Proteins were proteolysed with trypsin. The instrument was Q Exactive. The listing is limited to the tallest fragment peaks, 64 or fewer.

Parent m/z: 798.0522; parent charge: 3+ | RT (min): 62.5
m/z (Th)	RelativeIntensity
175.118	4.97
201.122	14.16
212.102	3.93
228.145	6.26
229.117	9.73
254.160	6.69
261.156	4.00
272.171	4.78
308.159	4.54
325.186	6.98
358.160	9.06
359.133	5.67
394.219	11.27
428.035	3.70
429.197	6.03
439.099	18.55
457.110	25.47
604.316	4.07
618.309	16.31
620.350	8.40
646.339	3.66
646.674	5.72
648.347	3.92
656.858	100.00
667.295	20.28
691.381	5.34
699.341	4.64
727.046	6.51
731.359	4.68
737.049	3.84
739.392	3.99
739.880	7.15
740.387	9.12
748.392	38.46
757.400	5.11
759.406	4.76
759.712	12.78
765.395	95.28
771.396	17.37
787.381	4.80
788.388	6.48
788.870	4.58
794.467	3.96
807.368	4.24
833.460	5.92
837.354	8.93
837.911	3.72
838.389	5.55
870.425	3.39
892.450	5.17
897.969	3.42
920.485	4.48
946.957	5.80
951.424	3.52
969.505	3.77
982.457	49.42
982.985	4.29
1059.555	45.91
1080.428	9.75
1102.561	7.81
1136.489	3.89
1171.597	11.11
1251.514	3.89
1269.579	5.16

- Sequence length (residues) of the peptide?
  23 residues long.

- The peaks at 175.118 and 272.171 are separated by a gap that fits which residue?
  The residue matching the gap of 97.053 is proline (P), residue mass 97.053.

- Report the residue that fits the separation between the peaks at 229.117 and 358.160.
  The residue mass of glutamate (E) is 129.043, which matches the gap of 129.043.

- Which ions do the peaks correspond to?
  - 175.118: y1 +R
- 272.171: y2 +P
- 620.350: y6
- 691.381: y7 +A
- 833.460: y9 +AA
- 1059.555: y11 +PE
- 656.858: y13^2 +PR
- 946.957: y18^2
- 759.712: y22^3
- 229.117: b2 +DL
- 358.160: b3 +E
- 429.197: b4 +A
- 1080.428: b10
- 667.295: b12^2 +PR
- 254.160: y2-18
- 648.347: y13-17^2
- 897.969: y18-98^2
- 982.457: b10-98
- 618.309: b12-98^2
- 731.359: b14-98^2
- 837.911: b17-98^2
- 201.122: a2
- 765.395: p-98^3

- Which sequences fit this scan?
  {"DLEAAGAERS(+79.97)PRPEAAAPPPGPR": "almost certain, 99%"}